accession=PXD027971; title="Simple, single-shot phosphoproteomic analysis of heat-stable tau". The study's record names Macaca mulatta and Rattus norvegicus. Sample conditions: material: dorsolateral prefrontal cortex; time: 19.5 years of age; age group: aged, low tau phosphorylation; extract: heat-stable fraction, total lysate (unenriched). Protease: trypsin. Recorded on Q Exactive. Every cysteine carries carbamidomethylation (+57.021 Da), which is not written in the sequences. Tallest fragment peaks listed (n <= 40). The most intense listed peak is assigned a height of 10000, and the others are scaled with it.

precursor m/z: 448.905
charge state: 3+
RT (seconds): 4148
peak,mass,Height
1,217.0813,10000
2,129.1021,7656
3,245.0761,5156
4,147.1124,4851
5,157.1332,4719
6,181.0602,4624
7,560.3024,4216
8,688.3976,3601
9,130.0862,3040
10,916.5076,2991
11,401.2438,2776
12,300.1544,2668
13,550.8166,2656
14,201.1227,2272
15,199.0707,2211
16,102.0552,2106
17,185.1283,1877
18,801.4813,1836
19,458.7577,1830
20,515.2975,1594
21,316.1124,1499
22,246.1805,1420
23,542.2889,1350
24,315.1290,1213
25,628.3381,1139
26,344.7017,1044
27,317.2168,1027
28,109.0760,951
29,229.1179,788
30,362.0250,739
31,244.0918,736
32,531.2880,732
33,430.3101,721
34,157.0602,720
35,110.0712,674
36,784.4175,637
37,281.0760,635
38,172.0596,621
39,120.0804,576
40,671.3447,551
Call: DEALDIKNEAVK - almost certain, 99%
Molecular formula: C57H97N15O22; Calculated monoisotopic mass: 1343.6933 Da; Intensity explained: 83%; Measured neutral mass: 1343.693 Da
Interpreted peaks: Imm-E (102.0552) | y1-H2O (129.1021) | y1-NH3 (130.0862) | y1 (147.1124) | int(AL-CO) (157.1332) | int(AL) (185.1283) | int(LD-CO) (201.1227) | a2 (217.0813) | int(LD) (229.1179) | int(NE) (244.0918) | b2 (245.0761) | y2 (246.1805) | int(ALD) (300.1544) | int(NEA) (315.1290) | b3 (316.1124) | y3 (317.2168) | y6²⁺ (344.7017) | y7²⁺ (401.2438) | y8²⁺ (458.7577) | y9²⁺ (515.2975) | y5-H2O (542.2889) | y10²⁺ (550.8166) | y5 (560.3024) | y6 (688.3976) | y7 (801.4813) | y8 (916.5076)